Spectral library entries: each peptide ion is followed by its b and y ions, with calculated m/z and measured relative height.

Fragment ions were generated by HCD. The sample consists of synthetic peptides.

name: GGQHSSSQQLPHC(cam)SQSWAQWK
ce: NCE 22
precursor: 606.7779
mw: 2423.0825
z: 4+
peakList:
  - mz: 115.050
    i: 1
    label: "b2"
  - mz: 147.113
    i: 4
    label: "y1"
  - mz: 266.648
    i: 3
    label: "y4++"
  - mz: 321.136
    i: 4
    label: "b7++"
  - mz: 333.192
    i: 11
    label: "y2"
  - mz: 359.687
    i: 13
    label: "y5++"
  - mz: 380.168
    i: 3
    label: "b4"
  - mz: 385.165
    i: 25
    label: "b8++"
  - mz: 403.203
    i: 12
    label: "y6++"
  - mz: 449.194
    i: 51
    label: "b9++"
  - mz: 461.251
    i: 14
    label: "y3"
  - mz: 467.200
    i: 2
    label: "b5"
  - mz: 472.216
    i: 1
    label: "y11+++"
  - mz: 497.885
    i: 6
    label: "b14+++"
  - mz: 505.736
    i: 32
    label: "b10++"
  - mz: 509.910
    i: 2
    label: "y12+++"
  - mz: 532.288
    i: 76
    label: "y4"
  - mz: 540.571
    i: 9
    label: "b15+++"
  - mz: 552.596
    i: 2
    label: "y13+++"
  - mz: 554.232
    i: 8
    label: "b6"
  - mz: 569.581
    i: 18
    label: "b16+++"
  - mz: 595.283
    i: 5
    label: "y14+++"
  - mz: 622.792
    i: 2
    label: "b12++"
  - mz: 631.608
    i: 6
    label: "b17+++"
  - mz: 641.264
    i: 10
    label: "b7"
  - mz: 655.287
    i: 4
    label: "b18+++"
  - mz: 659.293
    i: 9
    label: "y10++"
  - mz: 702.807
    i: 2
    label: "b13++"
  - mz: 707.820
    i: 100
    label: "y11++"
  - mz: 718.367
    i: 40
    label: "y5"
  - mz: 746.323
    i: 19
    label: "b14++"
  - mz: 760.000
    i: 1
    label: "b20+++"
  - mz: 764.362
    i: 33
    label: "y12++"
  - mz: 769.322
    i: 11
    label: "b8"
  - mz: 805.399
    i: 51
    label: "y6"
  - mz: 810.353
    i: 42
    label: "b15++"
  - mz: 828.391
    i: 38
    label: "y13++"
  - mz: 853.869
    i: 47
    label: "b16++"
  - mz: 892.420
    i: 3
    label: "y14++"
  - mz: 897.381
    i: 17
    label: "b9"
  - mz: 935.936
    i: 1
    label: "y15++"
  - mz: 946.908
    i: 3
    label: "b17++"
  - mz: 982.427
    i: 1
    label: "b18++"
  - mz: 1010.465
    i: 6
    label: "b10"
  - mz: 1046.456
    i: 2
    label: "b19++"
  - mz: 1180.520
    i: 2
    label: "y9"

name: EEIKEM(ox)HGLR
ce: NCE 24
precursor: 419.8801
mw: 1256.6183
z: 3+
peakList:
  - mz: 175.119
    i: 5
    label: "y1"
  - mz: 241.645
    i: 11
    label: "y4++"
  - mz: 259.092
    i: 16
    label: "b2"
  - mz: 288.203
    i: 5
    label: "y2"
  - mz: 315.163
    i: 25
    label: "y5++"
  - mz: 345.224
    i: 52
    label: "y3"
  - mz: 379.684
    i: 16
    label: "y6++"
  - mz: 443.732
    i: 76
    label: "y7++"
  - mz: 457.208
    i: 3
    label: "b7++"
  - mz: 482.283
    i: 21
    label: "y4"
  - mz: 500.271
    i: 100
    label: "b4"
  - mz: 564.795
    i: 14
    label: "y9++"
  - mz: 629.314
    i: 5
    label: "b5"
  - mz: 758.361
    i: 13
    label: "y6"

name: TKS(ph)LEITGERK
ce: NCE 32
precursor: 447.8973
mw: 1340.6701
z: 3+
peakList:
  - mz: 147.113
    i: 4
    label: "y1"
  - mz: 152.111
    i: 2
    label: "y2++"
  - mz: 230.150
    i: 14
    label: "b2"
  - mz: 245.143
    i: 5
    label: "y4++"
  - mz: 295.666
    i: 20
    label: "y5++"
  - mz: 303.214
    i: 7
    label: "y2"
  - mz: 320.141
    i: 3
    label: "b5++"
  - mz: 352.208
    i: 4
    label: "y6++"
  - mz: 397.148
    i: 2
    label: "b3"
  - mz: 416.730
    i: 2
    label: "y7++"
  - mz: 427.207
    i: 2
    label: "b7++"
  - mz: 432.257
    i: 7
    label: "y3"
  - mz: 473.272
    i: 2
    label: "y8++"
  - mz: 489.278
    i: 65
    label: "y4"
  - mz: 510.232
    i: 1
    label: "b4"
  - mz: 590.326
    i: 100
    label: "y5"
  - mz: 639.275
    i: 18
    label: "b5"
  - mz: 703.410
    i: 22
    label: "y6"
  - mz: 752.359
    i: 3
    label: "b6"
  - mz: 832.452
    i: 3
    label: "y7"
  - mz: 945.536
    i: 1
    label: "y8"

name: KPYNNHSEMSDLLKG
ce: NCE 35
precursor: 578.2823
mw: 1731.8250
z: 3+
peakList:
  - mz: 204.134
    i: 81
    label: "y2"
  - mz: 226.155
    i: 11
    label: "b2"
  - mz: 317.218
    i: 11
    label: "y3"
  - mz: 377.685
    i: 8
    label: "b6++"
  - mz: 421.201
    i: 14
    label: "b7++"
  - mz: 430.302
    i: 8
    label: "y4"
  - mz: 485.723
    i: 32
    label: "b8++"
  - mz: 551.243
    i: 16
    label: "b9++"
  - mz: 594.759
    i: 8
    label: "b10++"
  - mz: 617.304
    i: 8
    label: "b5"
  - mz: 632.361
    i: 3
    label: "y6"
  - mz: 652.272
    i: 100
    label: "b11++"
  - mz: 708.814
    i: 11
    label: "b12++"
  - mz: 754.363
    i: 14
    label: "b6"
  - mz: 763.402
    i: 5
    label: "y7"
  - mz: 802.872
    i: 11
    label: "y14++"
  - mz: 892.444
    i: 5
    label: "y8"
  - mz: 979.477
    i: 5
    label: "y9"
  - mz: 1303.537
    i: 5
    label: "b11"

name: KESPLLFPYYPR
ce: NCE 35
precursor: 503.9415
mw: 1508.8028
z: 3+
peakList:
  - mz: 175.119
    i: 6
    label: "y1"
  - mz: 258.145
    i: 3
    label: "b2"
  - mz: 272.172
    i: 9
    label: "y2"
  - mz: 345.177
    i: 5
    label: "b3"
  - mz: 348.179
    i: 44
    label: "y5++"
  - mz: 421.713
    i: 3
    label: "y6++"
  - mz: 435.235
    i: 20
    label: "y3"
  - mz: 442.230
    i: 3
    label: "b4"
  - mz: 538.295
    i: 1
    label: "b9++"
  - mz: 555.314
    i: 26
    label: "b5"
  - mz: 598.298
    i: 36
    label: "y4"
  - mz: 668.398
    i: 41
    label: "b6"
  - mz: 695.351
    i: 100
    label: "y5"
  - mz: 815.466
    i: 6
    label: "b7"
  - mz: 842.420
    i: 8
    label: "y6"
  - mz: 955.504
    i: 2
    label: "y7"

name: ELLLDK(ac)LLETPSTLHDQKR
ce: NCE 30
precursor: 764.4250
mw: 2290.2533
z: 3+
peakList:
  - mz: 175.119
    i: 13
    label: "y1"
  - mz: 243.134
    i: 63
    label: "b2"
  - mz: 356.218
    i: 30
    label: "b3"
  - mz: 431.272
    i: 18
    label: "y3"
  - mz: 541.291
    i: 57
    label: "y9++"
  - mz: 546.299
    i: 6
    label: "y4"
  - mz: 591.815
    i: 42
    label: "y10++"
  - mz: 656.336
    i: 50
    label: "y11++"
  - mz: 683.358
    i: 8
    label: "y5"
  - mz: 712.878
    i: 91
    label: "y12++"
  - mz: 754.435
    i: 6
    label: "b6"
  - mz: 769.420
    i: 85
    label: "y13++"
  - mz: 854.473
    i: 42
    label: "y14++"
  - mz: 911.987
    i: 100
    label: "y15++"
  - mz: 968.529
    i: 88
    label: "y16++"
  - mz: 984.522
    i: 6
    label: "y8"
  - mz: 1025.071
    i: 51
    label: "y17++"
  - mz: 1081.575
    i: 54
    label: "y9"
  - mz: 1182.623
    i: 25
    label: "y10"
  - mz: 1311.665
    i: 15
    label: "y11"
  - mz: 1424.749
    i: 7
    label: "y12"

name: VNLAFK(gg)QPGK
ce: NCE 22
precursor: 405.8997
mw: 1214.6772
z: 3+
peakList:
  - mz: 147.113
    i: 7
    label: "y1"
  - mz: 151.097
    i: 2
    label: "y3++"
  - mz: 204.134
    i: 12
    label: "y2"
  - mz: 214.119
    i: 55
    label: "b2"
  - mz: 301.187
    i: 100
    label: "y3"
  - mz: 327.203
    i: 18
    label: "b3"
  - mz: 336.195
    i: 11
    label: "y5++"
  - mz: 394.227
    i: 6
    label: "b6++"
  - mz: 398.240
    i: 11
    label: "b4"
  - mz: 409.730
    i: 50
    label: "y6++"
  - mz: 429.246
    i: 21
    label: "y4"
  - mz: 445.248
    i: 38
    label: "y7++"
  - mz: 458.256
    i: 2
    label: "b7++"
  - mz: 501.790
    i: 63
    label: "y8++"
  - mz: 506.782
    i: 4
    label: "b8++"
  - mz: 545.308
    i: 6
    label: "b5"
  - mz: 558.812
    i: 33
    label: "y9++"
  - mz: 671.383
    i: 23
    label: "y5"
  - mz: 787.446
    i: 4
    label: "b6"
  - mz: 818.452
    i: 28
    label: "y6"
  - mz: 889.489
    i: 29
    label: "y7"
  - mz: 915.505
    i: 1
    label: "b7"

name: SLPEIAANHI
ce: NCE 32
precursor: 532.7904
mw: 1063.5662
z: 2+
peakList:
  - mz: 132.102
    i: 1
    label: "y1"
  - mz: 201.123
    i: 14
    label: "b2"
  - mz: 269.161
    i: 23
    label: "y2"
  - mz: 383.204
    i: 12
    label: "y3"
  - mz: 384.206
    i: 2
    label: "y7++"
  - mz: 427.219
    i: 2
    label: "b4"
  - mz: 432.732
    i: 100
    label: "y8++"
  - mz: 454.241
    i: 16
    label: "y4"
  - mz: 525.278
    i: 49
    label: "y5"
  - mz: 638.362
    i: 62
    label: "y6"
  - mz: 767.405
    i: 31
    label: "y7"
  - mz: 864.457
    i: 37
    label: "y8"